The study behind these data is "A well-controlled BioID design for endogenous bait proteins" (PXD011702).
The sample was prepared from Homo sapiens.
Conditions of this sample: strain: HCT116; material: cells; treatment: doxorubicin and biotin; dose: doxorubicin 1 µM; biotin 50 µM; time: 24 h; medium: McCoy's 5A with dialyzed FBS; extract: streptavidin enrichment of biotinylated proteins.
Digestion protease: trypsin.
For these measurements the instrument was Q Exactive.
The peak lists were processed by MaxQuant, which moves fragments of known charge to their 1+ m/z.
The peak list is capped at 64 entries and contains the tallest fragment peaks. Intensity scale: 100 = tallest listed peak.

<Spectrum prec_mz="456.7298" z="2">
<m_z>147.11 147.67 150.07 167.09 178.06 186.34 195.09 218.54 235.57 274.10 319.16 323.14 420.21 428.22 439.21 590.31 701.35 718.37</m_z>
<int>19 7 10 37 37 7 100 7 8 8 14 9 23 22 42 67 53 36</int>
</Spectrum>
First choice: GHQGITGDK
Confidence: almost certain
Alternative assignments: -
Mods: none
Theoretical neutral mass: 911.4461 Da
Cleavages seen: 6 of 8
Species: Homo sapiens
Order not shown by the fragments: G4-I5, G7-D8
Fragment matches:
195.09	b2
590.31	y6
701.35	y7-NH3
167.09	a2
718.37	y7
420.21	y4
428.22	y8²⁺
147.11	y1
319.16	y3
323.14	b3
274.10	int TGD